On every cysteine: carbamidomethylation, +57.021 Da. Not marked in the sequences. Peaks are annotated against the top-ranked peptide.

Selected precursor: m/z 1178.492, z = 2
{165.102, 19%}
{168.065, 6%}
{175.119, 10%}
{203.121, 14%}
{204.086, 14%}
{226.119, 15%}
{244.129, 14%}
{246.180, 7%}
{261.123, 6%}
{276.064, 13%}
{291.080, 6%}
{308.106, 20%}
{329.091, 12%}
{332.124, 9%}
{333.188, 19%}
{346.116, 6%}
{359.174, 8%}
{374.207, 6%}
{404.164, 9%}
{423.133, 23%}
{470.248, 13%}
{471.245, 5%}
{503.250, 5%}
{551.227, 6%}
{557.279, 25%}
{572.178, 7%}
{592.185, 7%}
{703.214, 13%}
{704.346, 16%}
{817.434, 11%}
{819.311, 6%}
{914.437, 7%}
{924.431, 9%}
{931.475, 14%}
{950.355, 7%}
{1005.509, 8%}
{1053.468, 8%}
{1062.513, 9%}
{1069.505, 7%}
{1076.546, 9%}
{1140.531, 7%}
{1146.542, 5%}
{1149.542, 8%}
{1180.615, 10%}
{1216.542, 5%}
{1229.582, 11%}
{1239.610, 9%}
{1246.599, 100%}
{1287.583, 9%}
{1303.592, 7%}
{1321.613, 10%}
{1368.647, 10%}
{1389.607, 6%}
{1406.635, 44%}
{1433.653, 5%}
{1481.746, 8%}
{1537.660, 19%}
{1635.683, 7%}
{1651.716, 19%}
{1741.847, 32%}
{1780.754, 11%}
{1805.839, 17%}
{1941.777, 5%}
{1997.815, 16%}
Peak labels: 175.119 (y1), 203.121 (a2), 333.188 (y3), 346.116 (int(QGC)), 359.174 (b3), 470.248 (y4), 557.279 (y5), 704.346 (y6), 817.434 (y7), 819.311 (b7), 931.475 (y8), 950.355 (b8), 1062.513 (y9), 1149.542 (y10), 1229.582 (y11-NH3), 1246.599 (y11), 1389.607 (y12-NH3), 1406.635 (y12), 1537.660 (y13), 1651.716 (y14), 1780.754 (y15), 1997.815 (y17)
Putative IDs:
1) MVQGCENMCPSMNLFSHGTR (prob. 99%)
Modifications: only the fixed ones | Elemental formula: C94H150N30O31S5 | Monoisotopic mass: 2354.9687 Da | Backbone bonds with an ion: 15 of 19 | Protein match: Acrosomal vesicle protein 1 (ACRV1, A0AC11C2Z7) | Location: 244-263 | Observed mass: 2354.969 Da | Specificity: one end was not made by the enzyme | Order not fixed by the main ion series: M1-Q3, G4-C5, G18-T19

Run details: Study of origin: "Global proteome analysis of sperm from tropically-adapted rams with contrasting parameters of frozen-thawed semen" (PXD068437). Sample species: Ovis aries. The protease here was trypsin. Measurements were performed with Q Exactive Plus as the instrument.